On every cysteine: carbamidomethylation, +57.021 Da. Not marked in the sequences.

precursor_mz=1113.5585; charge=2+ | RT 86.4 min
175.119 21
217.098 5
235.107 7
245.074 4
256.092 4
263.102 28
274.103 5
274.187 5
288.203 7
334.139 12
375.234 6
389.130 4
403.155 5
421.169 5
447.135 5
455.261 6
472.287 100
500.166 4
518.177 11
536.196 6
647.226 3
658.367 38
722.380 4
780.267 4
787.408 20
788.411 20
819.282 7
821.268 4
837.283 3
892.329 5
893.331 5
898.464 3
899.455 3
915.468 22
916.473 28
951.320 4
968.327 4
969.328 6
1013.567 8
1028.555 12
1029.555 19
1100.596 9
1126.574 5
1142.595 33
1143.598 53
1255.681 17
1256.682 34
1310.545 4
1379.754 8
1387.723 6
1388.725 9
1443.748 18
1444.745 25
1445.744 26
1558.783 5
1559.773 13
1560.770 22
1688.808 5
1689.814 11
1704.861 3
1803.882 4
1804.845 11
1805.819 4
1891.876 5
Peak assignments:
mz,ion
175.119,y1
288.203,y2
722.380,y13^2+
1013.567,y9
1100.596,y10
1379.754,y13-CH4SO
1443.748,y13
1444.745,y13 iso1
1445.744,y13 iso2
1704.861,y15
First choice: FTSSVFNPM(+15.99)VSPITGELDLR
Estimated probability: 90%
PTMs: oxidation on M9 | Molecular formula: C99H156N24O32S | Backbone bonds with an ion: 6 of 19 | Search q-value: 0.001 | Protein match: UBC core domain-containing protein (Esi_0028_0157, D8LK51) | Position in protein: 81-100 | Protein's organism: Ectocarpus siliculosus | Order not fixed by the main ion series: F1-V5, F6-N7, P8-V10, P12-D18
Further peaks fit a co-eluting peptide: FDASDEDGMINLQEWPTVR/2 at m/z 1112.00, with b2 263.102, y2 274.187, b3 334.139, y3 375.234, b4 421.169, y4 472.287, b5 536.196, y5 658.367, b7 780.267, y6 787.408, y7 915.468, b9 968.327, y8 1028.555, y9 1142.595, y10 1255.681

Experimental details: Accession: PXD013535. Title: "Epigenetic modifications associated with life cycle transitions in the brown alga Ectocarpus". Source species: Ectocarpus siliculosus. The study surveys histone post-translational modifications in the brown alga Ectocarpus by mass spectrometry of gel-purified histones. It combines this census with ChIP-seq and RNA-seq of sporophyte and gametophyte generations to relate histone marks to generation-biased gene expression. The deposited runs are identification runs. Recorded for this sample: strain: Ec32; material: histones from isolated nuclei; extract: acid-extracted histones, SDS-PAGE gel band, protease digest. Proteolytic enzyme: trypsin. Fragmentation: HCD; instrument: Q Exactive HF-X.